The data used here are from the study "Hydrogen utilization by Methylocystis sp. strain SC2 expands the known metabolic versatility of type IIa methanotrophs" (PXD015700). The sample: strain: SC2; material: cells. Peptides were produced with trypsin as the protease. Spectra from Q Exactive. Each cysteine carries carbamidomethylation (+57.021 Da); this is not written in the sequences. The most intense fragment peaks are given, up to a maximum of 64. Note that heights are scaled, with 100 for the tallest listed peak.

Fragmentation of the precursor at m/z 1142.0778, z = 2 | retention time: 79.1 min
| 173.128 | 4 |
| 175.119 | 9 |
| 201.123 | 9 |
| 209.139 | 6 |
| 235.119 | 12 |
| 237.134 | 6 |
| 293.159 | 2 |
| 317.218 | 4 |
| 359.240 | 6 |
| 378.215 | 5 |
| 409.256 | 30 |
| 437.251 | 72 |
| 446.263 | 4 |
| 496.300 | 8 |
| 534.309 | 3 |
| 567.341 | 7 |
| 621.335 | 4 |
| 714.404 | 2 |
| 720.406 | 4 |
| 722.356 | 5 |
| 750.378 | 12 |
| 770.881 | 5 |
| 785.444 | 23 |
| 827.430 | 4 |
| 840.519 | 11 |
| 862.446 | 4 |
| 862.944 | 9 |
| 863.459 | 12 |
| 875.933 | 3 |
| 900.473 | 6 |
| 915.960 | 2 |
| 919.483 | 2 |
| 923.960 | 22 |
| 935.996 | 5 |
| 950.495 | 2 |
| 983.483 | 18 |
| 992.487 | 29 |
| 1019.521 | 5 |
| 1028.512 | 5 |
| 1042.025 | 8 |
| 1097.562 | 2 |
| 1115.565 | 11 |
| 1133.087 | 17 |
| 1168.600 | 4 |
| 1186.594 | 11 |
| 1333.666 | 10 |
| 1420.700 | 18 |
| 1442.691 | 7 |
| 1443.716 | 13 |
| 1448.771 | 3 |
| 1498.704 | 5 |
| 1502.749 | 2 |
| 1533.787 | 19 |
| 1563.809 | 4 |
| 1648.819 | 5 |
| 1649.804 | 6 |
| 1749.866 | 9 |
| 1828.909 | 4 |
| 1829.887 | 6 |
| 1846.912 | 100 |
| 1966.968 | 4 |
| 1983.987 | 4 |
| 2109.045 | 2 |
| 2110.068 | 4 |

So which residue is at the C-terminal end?
Arginine [R].

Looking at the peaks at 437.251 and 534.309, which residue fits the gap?
Measured gap 97.058 versus residue mass 97.053: a match to proline (P).

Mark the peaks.
y1 +R	175.119
y3 +AL	359.240
y4 +H	496.300
y5 +A	567.341
y6 +F	714.404
y7 +A	785.444
y8 +D	900.473
y10 +SQ	1115.565
y11 +A	1186.594
y12 +F	1333.666
y13 +S	1420.700
y14 +L	1533.787
y15 +D	1648.819
y16 +T	1749.866
y17 +P	1846.912
y17++	923.960
y18 +H	1983.987
y18++	992.487
y19++ +V	1042.025
b2 +SI	201.123
b4 +VH	437.251
b5 +P	534.309
b7 +TD	750.378
b8 +L	863.459
b9 +S	950.495
b10 +F	1097.562
b11 +A	1168.600
b14 +SQD	1498.704
b20	2109.045
y17-H2O	1828.909
y17-NH3	1829.887
y18-NH3	1966.968
y18-H2O++	983.483
a2	173.128
a4	409.256
p-H2O++	1133.087
VH-CO internal	209.139
HP internal	235.119
VH internal	237.134

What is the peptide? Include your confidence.
SIVHPTDLSFASQDAFAHALR
Probability: 99%

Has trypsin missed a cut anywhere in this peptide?
There are none.

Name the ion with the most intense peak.
The peak at m/z 1846.912 is y17: the last 17 residues (PTDLSFASQDAFAHALR), charge 1+.

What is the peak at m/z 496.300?
m/z 496.300 corresponds to y4, i.e. the last 4 residues (HALR), charge 1+.